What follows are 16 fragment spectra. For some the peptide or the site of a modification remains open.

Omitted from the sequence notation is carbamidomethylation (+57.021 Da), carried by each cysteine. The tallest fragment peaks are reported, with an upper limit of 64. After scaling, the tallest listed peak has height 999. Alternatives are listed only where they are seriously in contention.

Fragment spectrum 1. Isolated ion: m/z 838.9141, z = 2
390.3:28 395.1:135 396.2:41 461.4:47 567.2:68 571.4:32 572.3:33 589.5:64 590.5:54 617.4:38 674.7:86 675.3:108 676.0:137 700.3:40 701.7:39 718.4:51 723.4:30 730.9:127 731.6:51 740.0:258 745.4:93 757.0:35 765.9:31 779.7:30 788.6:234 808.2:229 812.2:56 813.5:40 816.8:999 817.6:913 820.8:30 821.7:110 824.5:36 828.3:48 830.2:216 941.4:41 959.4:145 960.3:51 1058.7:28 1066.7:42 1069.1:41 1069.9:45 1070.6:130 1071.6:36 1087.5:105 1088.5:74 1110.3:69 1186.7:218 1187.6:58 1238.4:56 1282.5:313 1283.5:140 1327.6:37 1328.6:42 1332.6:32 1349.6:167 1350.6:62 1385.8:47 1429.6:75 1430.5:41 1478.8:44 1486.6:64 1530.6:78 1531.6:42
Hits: no confident match

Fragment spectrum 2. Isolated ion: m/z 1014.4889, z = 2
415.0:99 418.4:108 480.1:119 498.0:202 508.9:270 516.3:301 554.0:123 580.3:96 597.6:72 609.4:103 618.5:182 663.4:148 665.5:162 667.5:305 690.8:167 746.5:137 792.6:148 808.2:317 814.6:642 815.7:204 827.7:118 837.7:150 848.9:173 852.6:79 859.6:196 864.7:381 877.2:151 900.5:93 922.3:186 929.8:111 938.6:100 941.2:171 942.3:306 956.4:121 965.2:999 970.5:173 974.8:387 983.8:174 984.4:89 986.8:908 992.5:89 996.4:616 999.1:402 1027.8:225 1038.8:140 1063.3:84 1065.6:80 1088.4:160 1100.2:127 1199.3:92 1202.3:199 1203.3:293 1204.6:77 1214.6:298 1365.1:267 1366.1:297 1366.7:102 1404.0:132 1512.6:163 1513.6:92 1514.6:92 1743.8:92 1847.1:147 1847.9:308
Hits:
1. TPTSEFYN(+0.98)TGDPVAQ(+0.98)SIAK	0.65
2. TPTSEFYNTGDPVAQ(+0.98)SIAK via the M+1 peak	0.05
Either deamidation, or the instrument picked a heavier isotope.
Explained peaks (top candidate):
418.4,y4
618.5,y6
814.6,y8
929.8,y9
986.8,y10
516.3,b5
663.4,b6
1214.6,b11
815.7,y8 M+1

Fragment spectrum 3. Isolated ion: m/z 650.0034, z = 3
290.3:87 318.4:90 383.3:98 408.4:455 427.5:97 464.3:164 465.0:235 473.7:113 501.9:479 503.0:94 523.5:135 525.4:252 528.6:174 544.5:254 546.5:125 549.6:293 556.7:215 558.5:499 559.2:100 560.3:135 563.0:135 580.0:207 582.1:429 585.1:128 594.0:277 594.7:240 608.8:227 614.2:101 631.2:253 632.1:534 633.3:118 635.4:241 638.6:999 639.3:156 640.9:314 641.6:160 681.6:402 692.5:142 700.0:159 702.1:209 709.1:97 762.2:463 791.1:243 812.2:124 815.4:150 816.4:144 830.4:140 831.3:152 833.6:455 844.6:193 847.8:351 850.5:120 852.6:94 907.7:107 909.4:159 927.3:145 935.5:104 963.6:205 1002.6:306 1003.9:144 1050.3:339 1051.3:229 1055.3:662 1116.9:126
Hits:
1. VHLPVDQGGVLATENQ(+0.98)NR	0.35
2. VHLPVDQGGVLATEN(+0.98)QNR	0.25
3. VHLPVDQGGVLATENQN(+0.98)R	0.20
Too few site-determining ions to place the modification firmly.
Explained peaks (top candidate):
762.2,y6
833.6,y7
523.5,y9^2+
702.1,y13^2+
546.5,b5
1002.6,b10
501.9,b10^2+
558.5,b11^2+
594.0,b12^2+
709.1,b14^2+
830.4,b16^2+
815.4,y7-H2O
635.4,b13-H2O^2+ or y12-H2O^2+

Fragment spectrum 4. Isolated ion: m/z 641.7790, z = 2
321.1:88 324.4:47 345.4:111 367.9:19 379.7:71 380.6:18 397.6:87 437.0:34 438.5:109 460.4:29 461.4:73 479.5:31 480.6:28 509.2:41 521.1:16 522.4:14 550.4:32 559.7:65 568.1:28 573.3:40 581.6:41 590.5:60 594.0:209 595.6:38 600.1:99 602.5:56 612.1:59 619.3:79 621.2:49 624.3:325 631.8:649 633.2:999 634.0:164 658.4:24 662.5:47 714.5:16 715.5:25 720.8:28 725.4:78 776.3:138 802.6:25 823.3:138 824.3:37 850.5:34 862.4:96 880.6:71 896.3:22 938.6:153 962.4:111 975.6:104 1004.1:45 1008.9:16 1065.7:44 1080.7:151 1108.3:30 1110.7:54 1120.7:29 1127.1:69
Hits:
1. AFEHNSDDAVR with a sodium ion in place of a proton (+21.982 Da); the site is not settled	0.90
Explained peaks:
345.4,y3
460.4,y4
662.5,y6
776.3,y7
621.2,b5
823.3,b7
1108.3,b10
633.2,prec-H2O^2+
824.3,b7 M+1

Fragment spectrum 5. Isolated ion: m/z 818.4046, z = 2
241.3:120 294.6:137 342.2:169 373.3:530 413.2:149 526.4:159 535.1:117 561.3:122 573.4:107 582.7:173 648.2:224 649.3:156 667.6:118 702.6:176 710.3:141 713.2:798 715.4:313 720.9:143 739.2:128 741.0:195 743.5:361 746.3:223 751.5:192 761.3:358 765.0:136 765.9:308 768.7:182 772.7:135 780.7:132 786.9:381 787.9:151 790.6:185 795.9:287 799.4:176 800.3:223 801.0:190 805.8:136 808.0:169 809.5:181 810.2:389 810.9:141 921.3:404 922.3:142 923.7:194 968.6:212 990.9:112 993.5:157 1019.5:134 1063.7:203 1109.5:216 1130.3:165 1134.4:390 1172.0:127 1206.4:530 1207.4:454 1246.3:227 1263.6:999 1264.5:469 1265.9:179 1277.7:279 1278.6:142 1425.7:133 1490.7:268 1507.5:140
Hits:
1. NPFALLNEAAAEPEK plus a sodium ion in place of a proton (+21.982 Da), site not determined	0.90
Explained peaks:
373.3,y3
573.4,y5
715.4,y7
1206.4,y11
1277.7,y12
713.2,y13^2+
761.3,y14^2+
921.3,b8
1063.7,b10
1134.4,b11
1263.6,b12
342.2,b3-NH3
413.2,b4-NH3
526.4,b5-NH3
809.5,prec-H2O^2+
922.3,b8 M+1
1207.4,y11 M+1
1264.5,b12 M+1
1278.6,y12 M+1

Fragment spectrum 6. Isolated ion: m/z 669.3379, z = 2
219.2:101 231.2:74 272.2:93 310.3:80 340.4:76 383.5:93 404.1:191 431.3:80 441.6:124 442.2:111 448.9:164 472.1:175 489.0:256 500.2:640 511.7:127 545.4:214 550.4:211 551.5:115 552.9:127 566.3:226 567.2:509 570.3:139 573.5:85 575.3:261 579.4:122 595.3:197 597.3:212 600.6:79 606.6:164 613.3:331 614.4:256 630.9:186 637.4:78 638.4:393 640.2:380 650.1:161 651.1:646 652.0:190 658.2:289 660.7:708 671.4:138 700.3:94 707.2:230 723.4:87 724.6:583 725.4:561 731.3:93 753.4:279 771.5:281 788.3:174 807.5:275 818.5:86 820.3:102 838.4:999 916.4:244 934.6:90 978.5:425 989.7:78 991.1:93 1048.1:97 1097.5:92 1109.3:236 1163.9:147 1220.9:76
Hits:
1. TDLAVLSAYNN(+0.98)R	0.90
2. TDLAVLSAYN(+0.98)NR	0.10
Too few site-determining ions to place the modification firmly.
Explained peaks (top candidate):
404.1,y3
567.2,y4
638.4,y5
838.4,y7
500.2,b5
613.3,b6
700.3,b7
771.5,b8
934.6,b9
272.2,y2-H2O
595.3,b6-H2O
753.4,b8-H2O
916.4,b9-H2O
660.7,prec-H2O^2+

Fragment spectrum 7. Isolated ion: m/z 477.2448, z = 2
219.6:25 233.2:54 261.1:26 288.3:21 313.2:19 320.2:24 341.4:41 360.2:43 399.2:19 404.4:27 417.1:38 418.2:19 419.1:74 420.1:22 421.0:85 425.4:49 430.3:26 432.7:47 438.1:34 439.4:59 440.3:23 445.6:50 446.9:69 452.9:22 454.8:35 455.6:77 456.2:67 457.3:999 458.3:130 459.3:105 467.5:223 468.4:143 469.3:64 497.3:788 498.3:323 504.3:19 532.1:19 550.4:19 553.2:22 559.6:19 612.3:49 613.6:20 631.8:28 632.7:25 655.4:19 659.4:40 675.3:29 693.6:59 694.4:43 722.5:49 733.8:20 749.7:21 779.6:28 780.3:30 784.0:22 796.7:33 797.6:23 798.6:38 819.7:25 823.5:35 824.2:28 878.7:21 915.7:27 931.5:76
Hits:
1. IFVDPQGR, carrying a sodium ion in place of a proton (+21.982 Da) at an undetermined site	0.90
Explained peaks:
457.3,y4
421.0,y7^2+
261.1,b2
497.3,b4
722.5,b6
675.3,y6-H2O
823.5,y7-NH3
233.2,a2
458.3,y4 M+1
498.3,b4 M+1

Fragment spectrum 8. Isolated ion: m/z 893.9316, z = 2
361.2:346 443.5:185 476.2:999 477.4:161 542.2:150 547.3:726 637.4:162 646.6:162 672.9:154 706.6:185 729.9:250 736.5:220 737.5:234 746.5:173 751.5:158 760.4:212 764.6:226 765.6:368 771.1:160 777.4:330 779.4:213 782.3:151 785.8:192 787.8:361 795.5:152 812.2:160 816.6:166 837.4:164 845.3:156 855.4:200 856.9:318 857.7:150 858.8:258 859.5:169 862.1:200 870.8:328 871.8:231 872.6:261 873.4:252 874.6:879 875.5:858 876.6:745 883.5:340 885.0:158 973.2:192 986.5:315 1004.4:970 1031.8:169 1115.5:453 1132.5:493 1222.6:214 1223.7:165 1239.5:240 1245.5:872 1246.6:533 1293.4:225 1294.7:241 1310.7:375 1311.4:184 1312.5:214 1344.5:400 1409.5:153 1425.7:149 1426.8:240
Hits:
1. LVDN(+0.98)VLQEDNVADGER	0.65
2. LVDNVLQEDNVADGER via the M+1 peak	0.30
Either deamidation, or the instrument picked a heavier isotope.
Explained peaks (top candidate):
361.2,y3
476.2,y4
547.3,y5
760.4,y7
1004.4,y9
1132.5,y10
1245.5,y11
1344.5,y12
672.9,y12^2+
787.8,y14^2+
837.4,y15^2+
542.2,b5
1426.8,b13
637.4,b6-H2O
765.6,b7-H2O
1222.6,b11-H2O
1294.7,b12-NH3
885.0,prec-H2O^2+
477.4,y4 M+1
1223.7,b11-H2O M+1
1246.6,y11 M+1

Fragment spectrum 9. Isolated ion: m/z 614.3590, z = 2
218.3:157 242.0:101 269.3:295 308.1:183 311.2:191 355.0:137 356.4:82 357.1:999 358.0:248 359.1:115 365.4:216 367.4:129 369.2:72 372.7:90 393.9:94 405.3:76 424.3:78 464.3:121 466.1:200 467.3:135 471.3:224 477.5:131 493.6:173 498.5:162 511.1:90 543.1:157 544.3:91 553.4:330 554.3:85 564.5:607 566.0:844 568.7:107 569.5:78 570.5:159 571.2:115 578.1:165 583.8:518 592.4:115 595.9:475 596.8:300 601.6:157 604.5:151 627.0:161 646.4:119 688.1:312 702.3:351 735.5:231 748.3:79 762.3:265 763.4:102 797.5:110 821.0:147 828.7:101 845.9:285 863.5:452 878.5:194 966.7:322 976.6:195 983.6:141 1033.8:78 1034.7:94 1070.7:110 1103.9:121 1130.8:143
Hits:
1. PPGIQGLVTFAK	0.99
Explained peaks:
218.3,y2
466.1,y4
735.5,y7
863.5,y8
976.6,y9
1033.8,y10
1130.8,y11
566.0,y11^2+
762.3,b8
646.4,b7-NH3
365.4,y3 or b4
763.4,b8 M+1

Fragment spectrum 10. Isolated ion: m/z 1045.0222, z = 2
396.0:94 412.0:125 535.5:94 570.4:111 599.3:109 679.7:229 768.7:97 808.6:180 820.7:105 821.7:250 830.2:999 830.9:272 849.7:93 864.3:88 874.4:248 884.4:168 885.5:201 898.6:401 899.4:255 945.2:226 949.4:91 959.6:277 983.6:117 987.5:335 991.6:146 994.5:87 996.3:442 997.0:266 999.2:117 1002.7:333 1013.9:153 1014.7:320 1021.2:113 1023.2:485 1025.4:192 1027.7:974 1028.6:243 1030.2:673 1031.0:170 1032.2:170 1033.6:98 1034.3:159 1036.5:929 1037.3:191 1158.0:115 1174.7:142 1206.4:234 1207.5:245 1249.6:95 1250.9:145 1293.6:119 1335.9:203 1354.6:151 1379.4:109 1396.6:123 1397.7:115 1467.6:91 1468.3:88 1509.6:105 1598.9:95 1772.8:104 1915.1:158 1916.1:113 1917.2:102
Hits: unknown

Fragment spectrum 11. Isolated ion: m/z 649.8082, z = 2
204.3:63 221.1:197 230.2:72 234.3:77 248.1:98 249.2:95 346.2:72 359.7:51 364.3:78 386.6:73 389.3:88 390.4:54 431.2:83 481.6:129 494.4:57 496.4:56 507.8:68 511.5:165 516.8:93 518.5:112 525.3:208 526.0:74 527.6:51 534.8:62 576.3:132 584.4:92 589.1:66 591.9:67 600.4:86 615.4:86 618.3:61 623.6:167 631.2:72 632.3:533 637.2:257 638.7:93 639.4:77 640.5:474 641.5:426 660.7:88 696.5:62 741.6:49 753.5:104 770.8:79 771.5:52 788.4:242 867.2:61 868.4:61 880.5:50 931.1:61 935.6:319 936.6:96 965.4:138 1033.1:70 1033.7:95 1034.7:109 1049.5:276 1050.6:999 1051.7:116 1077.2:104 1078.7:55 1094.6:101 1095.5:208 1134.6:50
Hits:
1. TFN(+0.98)FQNDNLGK	0.95
Explained peaks:
204.3,y2
788.4,y7
935.6,y8
1050.6,y9
526.0,y9^2+
249.2,b2
364.3,b3
753.5,b6
868.4,b7
1095.5,b9
771.5,y7-NH3
516.8,y9-H2O^2+
346.2,b3-H2O
965.4,b8-NH3
1134.6,b10-H2O
221.1,a2
640.5,prec-H2O^2+
936.6,y8 M+1
1051.7,y9 M+1

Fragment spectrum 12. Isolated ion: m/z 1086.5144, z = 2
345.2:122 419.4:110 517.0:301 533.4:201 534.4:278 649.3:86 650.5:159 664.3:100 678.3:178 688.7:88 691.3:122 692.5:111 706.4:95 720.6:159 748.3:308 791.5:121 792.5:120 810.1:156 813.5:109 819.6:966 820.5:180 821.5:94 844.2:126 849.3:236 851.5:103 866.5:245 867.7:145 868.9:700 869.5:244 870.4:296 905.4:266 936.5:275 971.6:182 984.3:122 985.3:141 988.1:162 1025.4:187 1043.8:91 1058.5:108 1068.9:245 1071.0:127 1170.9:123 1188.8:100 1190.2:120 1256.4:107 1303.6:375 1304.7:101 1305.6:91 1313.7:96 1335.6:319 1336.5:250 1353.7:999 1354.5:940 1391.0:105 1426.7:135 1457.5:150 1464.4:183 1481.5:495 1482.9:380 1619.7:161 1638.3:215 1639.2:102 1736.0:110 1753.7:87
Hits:
1. VIIDLHGAPGSQN(+0.98)GYDN(+0.98)SGQK	0.85
2. VIIDLHGAPGSQN(+0.98)GYDNSGQ(+0.98)K	0.10
Too few site-determining ions to place the modification firmly.
Explained peaks (top candidate):
419.4,y4
534.4,y5
649.3,y6
869.5,y8
984.3,y9
1256.4,y12
1353.7,y13
1481.5,y15
810.1,y16^2+
866.5,y17^2+
691.3,b6
748.3,b7
819.6,b8
1303.6,b13
1753.7,b17
791.5,a8
820.5,b8 M+1
1304.7,b13 M+1
1354.5,y13 M+1

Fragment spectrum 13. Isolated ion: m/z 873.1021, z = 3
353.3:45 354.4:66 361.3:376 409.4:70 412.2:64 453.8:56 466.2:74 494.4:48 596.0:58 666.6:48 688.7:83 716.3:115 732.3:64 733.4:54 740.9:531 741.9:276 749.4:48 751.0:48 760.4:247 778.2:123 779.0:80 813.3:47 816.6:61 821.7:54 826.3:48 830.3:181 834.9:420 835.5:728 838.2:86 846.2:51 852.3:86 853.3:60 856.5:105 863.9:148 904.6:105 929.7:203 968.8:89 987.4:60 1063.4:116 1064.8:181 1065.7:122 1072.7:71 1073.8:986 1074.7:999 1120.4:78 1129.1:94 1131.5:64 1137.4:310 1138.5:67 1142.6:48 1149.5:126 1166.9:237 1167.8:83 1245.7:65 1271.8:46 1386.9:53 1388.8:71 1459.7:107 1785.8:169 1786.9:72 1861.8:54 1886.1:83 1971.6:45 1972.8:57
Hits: none found

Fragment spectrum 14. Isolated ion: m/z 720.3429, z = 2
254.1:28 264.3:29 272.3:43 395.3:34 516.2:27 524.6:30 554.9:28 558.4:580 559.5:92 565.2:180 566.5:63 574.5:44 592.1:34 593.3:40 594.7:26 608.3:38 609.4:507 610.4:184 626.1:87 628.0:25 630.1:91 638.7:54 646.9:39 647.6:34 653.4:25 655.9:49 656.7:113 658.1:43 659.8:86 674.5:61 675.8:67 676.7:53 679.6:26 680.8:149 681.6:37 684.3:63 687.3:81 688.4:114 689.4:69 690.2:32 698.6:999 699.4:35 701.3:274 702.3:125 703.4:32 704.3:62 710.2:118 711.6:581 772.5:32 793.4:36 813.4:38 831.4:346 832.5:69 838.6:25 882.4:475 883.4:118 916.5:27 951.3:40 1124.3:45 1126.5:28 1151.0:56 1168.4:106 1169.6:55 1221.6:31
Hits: no confident match

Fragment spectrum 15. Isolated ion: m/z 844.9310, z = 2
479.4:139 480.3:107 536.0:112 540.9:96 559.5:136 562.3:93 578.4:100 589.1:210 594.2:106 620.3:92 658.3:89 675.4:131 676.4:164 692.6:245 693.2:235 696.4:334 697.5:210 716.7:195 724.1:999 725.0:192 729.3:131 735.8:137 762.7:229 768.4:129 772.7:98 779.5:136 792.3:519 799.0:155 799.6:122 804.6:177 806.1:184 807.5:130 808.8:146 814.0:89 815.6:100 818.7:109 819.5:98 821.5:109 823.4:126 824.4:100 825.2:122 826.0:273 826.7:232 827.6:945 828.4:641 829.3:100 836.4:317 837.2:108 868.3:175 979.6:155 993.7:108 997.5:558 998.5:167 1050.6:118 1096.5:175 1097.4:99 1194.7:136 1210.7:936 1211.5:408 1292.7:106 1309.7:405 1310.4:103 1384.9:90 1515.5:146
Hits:
1. NQHVNVQ(+0.98)GDHASIIR	0.95
Explained peaks:
559.5,y5
696.4,y6
868.3,y8
997.5,y9
1096.5,y10
1210.7,y11
1309.7,y12
724.1,y13^2+
479.4,b4
821.5,b7
675.4,b6-NH3
998.5,y9 M+1
1097.4,y10 M+1

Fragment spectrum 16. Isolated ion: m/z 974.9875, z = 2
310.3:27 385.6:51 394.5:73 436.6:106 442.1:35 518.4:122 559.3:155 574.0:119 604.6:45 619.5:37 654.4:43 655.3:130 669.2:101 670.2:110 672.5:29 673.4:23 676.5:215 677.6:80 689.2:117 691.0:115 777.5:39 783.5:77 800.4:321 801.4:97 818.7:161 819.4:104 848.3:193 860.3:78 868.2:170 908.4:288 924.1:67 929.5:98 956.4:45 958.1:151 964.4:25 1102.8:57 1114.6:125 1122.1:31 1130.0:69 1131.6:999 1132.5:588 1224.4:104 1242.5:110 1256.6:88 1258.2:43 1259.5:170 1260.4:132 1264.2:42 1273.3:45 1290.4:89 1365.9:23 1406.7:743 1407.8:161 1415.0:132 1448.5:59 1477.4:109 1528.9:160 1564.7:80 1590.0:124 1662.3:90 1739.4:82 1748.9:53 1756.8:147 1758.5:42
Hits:
1. TIGLSAFQPADATSAN(+0.98)DLR	0.95
Explained peaks:
518.4,y4
676.5,y6
777.5,y7
848.3,y8
1131.6,y11
1259.5,y12
1406.7,y13
1564.7,y15
868.2,y17^2+
818.7,b8
1114.6,y11-NH3
672.5,b7-H2O
800.4,b8-H2O
1256.6,b13-NH3
1528.9,b16-H2O
1756.8,b18-H2O
677.6,y6 M+1
1132.5,y11 M+1
1260.4,y12 M+1
1407.8,y13 M+1

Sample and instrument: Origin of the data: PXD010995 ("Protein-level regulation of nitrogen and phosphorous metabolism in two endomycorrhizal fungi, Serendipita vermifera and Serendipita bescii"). The sample was taken from Serendipita vermifera MAFF 305830. For digestion, trypsin was used. Low-resolution MS/MS; allow 0.5 m/z on fragment masses.